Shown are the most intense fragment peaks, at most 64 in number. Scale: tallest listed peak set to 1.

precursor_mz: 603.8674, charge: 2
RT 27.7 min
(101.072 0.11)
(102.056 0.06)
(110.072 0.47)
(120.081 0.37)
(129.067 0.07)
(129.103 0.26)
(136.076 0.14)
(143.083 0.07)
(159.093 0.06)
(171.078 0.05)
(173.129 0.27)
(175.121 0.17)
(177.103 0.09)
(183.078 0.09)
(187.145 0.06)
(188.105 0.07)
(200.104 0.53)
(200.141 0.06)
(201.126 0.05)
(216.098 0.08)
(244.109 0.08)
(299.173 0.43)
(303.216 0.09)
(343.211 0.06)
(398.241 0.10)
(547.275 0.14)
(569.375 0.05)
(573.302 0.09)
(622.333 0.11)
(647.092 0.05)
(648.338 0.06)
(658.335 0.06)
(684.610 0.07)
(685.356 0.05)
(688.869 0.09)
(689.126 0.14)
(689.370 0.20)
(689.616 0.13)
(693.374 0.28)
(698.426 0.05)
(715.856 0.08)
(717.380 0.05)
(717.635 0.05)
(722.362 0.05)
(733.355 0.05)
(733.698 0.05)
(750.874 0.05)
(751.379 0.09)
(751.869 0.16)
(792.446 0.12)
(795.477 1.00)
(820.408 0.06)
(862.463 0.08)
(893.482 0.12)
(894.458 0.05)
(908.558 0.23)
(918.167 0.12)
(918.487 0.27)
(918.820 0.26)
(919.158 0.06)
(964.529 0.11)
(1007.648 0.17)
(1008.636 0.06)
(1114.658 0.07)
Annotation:
- 175.12: y_1
- 343.21: y_3
- 569.38: y_5
- 698.43: y_6
- 795.48: y_7
- 398.24: y_7^2+
- 908.56: y_8
- 1007.65: y_9
- 200.10: b_2
- 299.17: b_3
- 183.08: b_2-NH3
- 101.07: immonium Q
- 102.06: immonium E
Rank 1: AQVLPELIPAR
Confidence: firm
Mods: none | Elemental formula: C55H95N15O15 | Monoisotopic mass: 1205.7132 Da | Share of listed intensity explained: 34% | Bond coverage: 7 of 10 | Source protein: tRNA(Ile)-lysidine synthase (tilS, A0A8S0W1U3) | Measured neutral mass: 1205.720 Da | Residues whose order the peaks leave open: A1-Q2, P9-A10
Probable co-eluting peptide: GWATVAAFQTR [z=2] - b_2 244.11, y_5 622.33, y_6 693.37, y_7 792.45, y_9 964.53

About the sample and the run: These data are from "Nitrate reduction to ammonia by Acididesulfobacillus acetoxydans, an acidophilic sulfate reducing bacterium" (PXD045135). The analysed material came from Acididesulfobacillus acetoxydans. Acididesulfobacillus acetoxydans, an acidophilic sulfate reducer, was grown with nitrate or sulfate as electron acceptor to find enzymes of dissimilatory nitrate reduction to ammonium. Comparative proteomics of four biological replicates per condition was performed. Sample conditions: strain: DSM 29876; material: cells; medium: anoxic basal medium with glycerol and yeast extract; time: mid-exponential phase; treatment: sulfate as electron acceptor (20 mM sulfate). The peptides result from digestion with trypsin. Run on Orbitrap Exploris 480, fragmented with HCD.